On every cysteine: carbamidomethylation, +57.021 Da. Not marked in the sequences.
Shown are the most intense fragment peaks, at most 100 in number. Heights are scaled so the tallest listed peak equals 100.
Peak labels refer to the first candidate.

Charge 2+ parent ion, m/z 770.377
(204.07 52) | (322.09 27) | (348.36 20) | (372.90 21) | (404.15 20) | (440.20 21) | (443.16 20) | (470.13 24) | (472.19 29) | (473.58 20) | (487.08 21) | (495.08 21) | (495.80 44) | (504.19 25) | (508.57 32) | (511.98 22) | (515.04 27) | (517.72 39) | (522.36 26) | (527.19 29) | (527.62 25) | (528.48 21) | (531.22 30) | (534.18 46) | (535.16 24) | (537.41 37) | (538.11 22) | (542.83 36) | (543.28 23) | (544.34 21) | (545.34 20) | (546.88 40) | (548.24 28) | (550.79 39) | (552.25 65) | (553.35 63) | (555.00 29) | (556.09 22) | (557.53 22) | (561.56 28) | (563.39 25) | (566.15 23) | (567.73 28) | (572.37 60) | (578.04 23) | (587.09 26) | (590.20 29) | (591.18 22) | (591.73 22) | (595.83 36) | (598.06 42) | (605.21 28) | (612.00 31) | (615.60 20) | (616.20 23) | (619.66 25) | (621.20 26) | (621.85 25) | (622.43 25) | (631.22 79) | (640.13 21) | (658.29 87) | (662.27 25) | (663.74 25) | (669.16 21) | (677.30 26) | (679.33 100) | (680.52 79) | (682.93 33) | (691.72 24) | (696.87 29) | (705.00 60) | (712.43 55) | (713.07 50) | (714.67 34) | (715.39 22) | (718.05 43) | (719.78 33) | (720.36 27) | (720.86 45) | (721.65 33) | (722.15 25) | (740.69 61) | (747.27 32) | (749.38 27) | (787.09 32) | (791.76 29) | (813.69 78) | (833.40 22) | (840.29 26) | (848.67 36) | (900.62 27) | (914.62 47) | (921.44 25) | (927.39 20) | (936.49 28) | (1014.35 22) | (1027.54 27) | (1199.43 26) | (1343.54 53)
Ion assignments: 204.07 = y2+, 590.20 = y5+, 677.30 = y6+, 720.86 = y14++, 840.29 = y7+, 927.39 = y8+, 1014.35 = y9+, 1199.43 = y11+, 1343.54 = y13+
Possible identities:
- VPGSGQSSYSLCLGK | 0.90
Mods: only the fixed ones | Elemental formula: C65H106N18O23S | Theoretical neutral mass: 1538.7399 Da | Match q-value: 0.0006 | From protein: DSH-like (Tery_3461, Q10YX1) | Protein's organism: Trichodesmium erythraeum

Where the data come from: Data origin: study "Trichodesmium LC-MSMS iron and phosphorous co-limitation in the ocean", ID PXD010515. The sample was prepared from Trichodesmium erythraeum IMS101. Sample details: strain: IMS101. Protease: trypsin. Data were collected on Orbitrap Fusion. Fragment tolerance: 0.5 m/z.